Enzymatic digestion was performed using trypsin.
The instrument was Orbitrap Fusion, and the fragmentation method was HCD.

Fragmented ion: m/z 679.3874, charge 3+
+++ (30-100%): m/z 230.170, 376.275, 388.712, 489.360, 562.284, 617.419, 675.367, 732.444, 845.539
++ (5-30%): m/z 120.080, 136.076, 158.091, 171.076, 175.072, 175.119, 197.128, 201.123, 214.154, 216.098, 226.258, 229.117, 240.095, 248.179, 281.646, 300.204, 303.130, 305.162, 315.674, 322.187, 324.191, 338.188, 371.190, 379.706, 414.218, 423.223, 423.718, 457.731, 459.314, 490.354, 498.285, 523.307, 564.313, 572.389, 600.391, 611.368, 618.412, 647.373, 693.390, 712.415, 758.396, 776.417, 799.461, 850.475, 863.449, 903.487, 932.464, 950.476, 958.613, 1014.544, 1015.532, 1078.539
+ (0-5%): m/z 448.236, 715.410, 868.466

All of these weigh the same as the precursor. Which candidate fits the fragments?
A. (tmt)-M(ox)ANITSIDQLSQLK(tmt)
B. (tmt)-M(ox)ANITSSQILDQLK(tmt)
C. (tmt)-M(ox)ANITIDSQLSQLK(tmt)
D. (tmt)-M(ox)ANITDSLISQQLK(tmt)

B. Per candidate, the matched b and y ions number 8 for A, 11 for B, 7 for C and 7 for D.

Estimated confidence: firm
Fragment assignments: {"int. SS": 175.072, "int. LD-28": 201.123, "int. SQ": 216.098, "int. LD": 229.117, "intact tag": 230.170, "int. SSQ": 303.130, "y1": 376.275, "y2": 489.360, "b3-64": 498.285, "b3": 562.284, "y3-17": 600.391, "b4-64": 611.368, "y3": 617.419, "a4": 647.373, "b4": 675.367, "b5-64": 712.415, "y4": 732.444, "b5": 776.417, "b6": 863.449, "b7-18": 932.464, "b7": 950.476, "y6": 958.613, "b8-64": 1014.544, "b8": 1078.539}